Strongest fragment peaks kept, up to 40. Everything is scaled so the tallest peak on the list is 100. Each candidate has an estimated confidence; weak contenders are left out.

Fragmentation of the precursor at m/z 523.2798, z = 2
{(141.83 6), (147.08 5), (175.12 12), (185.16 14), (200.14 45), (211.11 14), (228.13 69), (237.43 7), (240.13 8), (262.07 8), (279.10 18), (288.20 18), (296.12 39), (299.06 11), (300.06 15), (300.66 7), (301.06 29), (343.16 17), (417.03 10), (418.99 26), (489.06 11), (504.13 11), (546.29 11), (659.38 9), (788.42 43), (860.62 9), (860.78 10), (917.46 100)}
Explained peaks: 917.46 y(7), 788.42 y(6), 288.20 y(2), 175.12 y(1), 546.29 y(4), 659.38 y(5), 240.13 b(2)-H2O
Candidates, best first:
- KEELEEIR (99%)
PTMs: none
Elemental formula: C44H76N12O17
Bond coverage: 6 of 7
Source protein: RNA-binding protein 25 (RBM25, P49756)
Position in protein: 540-547
Neutral mass: 1044.545 Da
Order not fixed by the main ion series: none

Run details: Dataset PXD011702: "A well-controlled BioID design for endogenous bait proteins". Species: Homo sapiens. Conditions of this sample: strain: HCT116; material: cells; treatment: doxorubicin and biotin; dose: doxorubicin 1 µM; biotin 50 µM; time: 24 h; medium: McCoy's 5A with dialyzed FBS; extract: streptavidin enrichment of biotinylated proteins. The protein sample was treated with trypsin for digestion. Source instrument: Q Exactive. Processing: isotope clusters collapsed and converted to charge 1; other peaks left as measured.